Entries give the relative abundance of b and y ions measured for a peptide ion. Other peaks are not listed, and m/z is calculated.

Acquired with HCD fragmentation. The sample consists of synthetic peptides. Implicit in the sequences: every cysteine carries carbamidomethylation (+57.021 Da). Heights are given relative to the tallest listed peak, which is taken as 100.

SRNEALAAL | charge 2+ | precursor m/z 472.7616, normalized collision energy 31
[132.102, 47] (y1)
[203.139, 36] (y2)
[244.140, 2] (b2)
[274.176, 2] (y3)
[279.635, 6] (b5^2+)
[336.177, 5] (b6^2+)
[371.696, 3] (b7^2+)
[487.226, 12] (b4)
[558.263, 37] (b5)
[671.347, 61] (b6)
[742.384, 100] (b7)
[813.421, 41] (b8)

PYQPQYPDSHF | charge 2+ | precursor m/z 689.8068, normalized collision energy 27
[166.086, 5] (y1)
[261.123, 39] (b2)
[303.145, 4] (y2)
[389.182, 57] (b3)
[390.177, 17] (y3)
[486.235, 2] (b4)
[495.719, 5] (y8^2+)
[505.204, 1] (y4)
[559.749, 3] (y9^2+)
[602.257, 39] (y5)
[607.267, 3] (b10^2+)
[614.293, 2] (b5)
[765.320, 16] (y6)
[777.357, 7] (b6)
[893.379, 2] (y7)
[989.436, 2] (b8)
[990.432, 100] (y8)
[1076.468, 2] (b9)
[1118.490, 4] (y9)
[1281.553, 3] (y10)

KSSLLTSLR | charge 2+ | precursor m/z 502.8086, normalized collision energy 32
[175.119, 18] (y1)
[216.134, 16] (b2)
[288.203, 2] (y2)
[303.166, 4] (b3)
[375.235, 9] (y3)
[416.250, 4] (b4)
[476.283, 39] (y4)
[529.334, 4] (b5)
[589.367, 39] (y5)
[702.451, 16] (y6)
[789.483, 59] (y7)
[876.515, 100] (y8)

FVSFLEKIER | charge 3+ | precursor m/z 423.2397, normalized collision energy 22
[175.119, 2] (y1)
[247.144, 8] (b2)
[394.237, 4] (y6^2+)
[417.246, 4] (y3)
[467.771, 4] (y7^2+)
[511.287, 100] (y8^2+)
[545.341, 2] (y4)
[560.822, 22] (y9^2+)
[674.383, 2] (y5)
[787.467, 2] (y6)

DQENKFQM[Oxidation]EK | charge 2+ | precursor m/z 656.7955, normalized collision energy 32
[147.113, 31] (y1)
[244.093, 100] (b2)
[276.155, 18] (y2)
[373.135, 30] (b3)
[413.710, 3] (y6^2+)
[423.191, 34] (y3)
[445.704, 3] (b7^2+)
[470.731, 12] (y7^2+)
[487.178, 9] (b4)
[519.221, 3] (b8^2+)
[535.253, 16] (y8^2+)
[551.249, 22] (y4)
[599.282, 37] (y9^2+)
[615.273, 4] (b5)
[698.318, 67] (y5)
[762.342, 10] (b6)
[826.413, 24] (y6)
[890.400, 12] (b7)
[940.456, 34] (y7)
[1037.436, 3] (b8)
[1069.498, 28] (y8)
[1166.478, 4] (b9)

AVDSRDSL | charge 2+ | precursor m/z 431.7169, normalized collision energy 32
[132.102, 3] (y1)
[171.113, 12] (b2)
[490.262, 2] (y4)
[577.294, 41] (y5)
[692.321, 100] (y6)
[731.332, 2] (b7)
[791.389, 5] (y7)

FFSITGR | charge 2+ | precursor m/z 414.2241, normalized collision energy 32
[175.119, 7] (y1)
[232.140, 3] (y2)
[295.144, 6] (b2)
[333.188, 13] (y3)
[446.272, 11] (y4)
[533.304, 100] (y5)
[680.373, 22] (y6)

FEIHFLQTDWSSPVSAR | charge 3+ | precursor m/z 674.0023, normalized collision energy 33
[175.119, 11] (y1)
[246.156, 4] (y2)
[265.158, 33] (y5^2+)
[277.118, 13] (b2)
[308.674, 6] (y6^2+)
[333.188, 19] (y3)
[390.202, 1] (b3)
[394.211, 2] (b6^2+)
[432.257, 16] (y4)
[458.240, 5] (b7^2+)
[508.764, 1] (b8^2+)
[527.261, 24] (b4)
[529.309, 100] (y5)
[566.277, 3] (b9^2+)
[616.341, 64] (y6)
[659.317, 2] (b10^2+)
[674.330, 31] (b5)
[703.373, 90] (y7)
[787.414, 24] (b6)
[872.444, 2] (y15^2+)
[889.453, 30] (y8)
[915.472, 14] (b7)
[1004.480, 8] (y9)
[1016.520, 4] (b8)
[1105.527, 6] (y10)
[1131.547, 28] (b9)
[1317.626, 1] (b10)

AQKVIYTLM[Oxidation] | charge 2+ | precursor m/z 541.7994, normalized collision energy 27
[166.053, 100] (y1)
[200.103, 9] (b2)
[279.137, 37] (y2)
[328.198, 3] (b3)
[380.185, 8] (y3)
[402.734, 2] (b7^2+)
[427.266, 13] (b4)
[540.350, 21] (b5)
[543.248, 14] (y4)
[656.332, 2] (y5)
[703.414, 9] (b6)
[804.461, 14] (b7)
[883.496, 11] (y7)

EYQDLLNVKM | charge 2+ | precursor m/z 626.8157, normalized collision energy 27
[150.058, 14] (y1)
[278.153, 80] (y2)
[293.113, 15] (b2)
[359.220, 1] (y6^2+)
[377.222, 24] (y3)
[421.172, 6] (b3)
[480.763, 18] (y8^2+)
[491.265, 67] (y4)
[536.199, 7] (b4)
[562.294, 8] (y9^2+)
[604.349, 76] (y5)
[649.283, 9] (b5)
[717.433, 32] (y6)
[762.367, 5] (b6)
[832.460, 100] (y7)
[876.410, 4] (b7)
[960.518, 60] (y8)
[975.478, 10] (b8)
[1123.582, 4] (y9)

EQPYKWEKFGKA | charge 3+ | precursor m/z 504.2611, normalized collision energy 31
[218.150, 4] (y2)
[258.108, 13] (b2)
[275.171, 7] (y3)
[275.671, 1] (y5^2+)
[422.240, 11] (y4)
[433.232, 2] (y7^2+)
[497.279, 19] (y8^2+)
[550.335, 12] (y5)
[578.811, 16] (y9^2+)
[627.338, 100] (y10^2+)
[679.377, 11] (y6)
[711.364, 3] (b11^2+)
[865.457, 28] (y7)
[993.552, 19] (y8)
[1156.615, 6] (y9)

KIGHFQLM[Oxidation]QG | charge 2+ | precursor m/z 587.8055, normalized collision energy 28
[204.098, 98] (y2)
[242.186, 20] (b2)
[299.208, 9] (b3)
[351.133, 66] (y3)
[356.200, 11] (b6^2+)
[412.742, 36] (b7^2+)
[436.267, 55] (b4)
[464.217, 23] (y4)
[486.260, 98] (b8^2+)
[523.758, 7] (y9^2+)
[550.289, 100] (b9^2+)
[583.335, 36] (b5)
[592.276, 9] (y5)
[711.394, 48] (b6)
[739.344, 14] (y6)
[824.478, 70] (b7)
[876.403, 5] (y7)
[933.425, 23] (y8)
[971.513, 89] (b8)
[1046.509, 11] (y9)

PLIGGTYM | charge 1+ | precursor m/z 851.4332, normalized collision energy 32
[150.058, 2] (y1)
[211.144, 100] (b2)
[313.122, 19] (y2)
[324.228, 16] (b3)
[381.250, 12] (b4)
[438.271, 7] (b5)
[539.319, 14] (b6)
[641.296, 14] (y6)
[702.382, 4] (b7)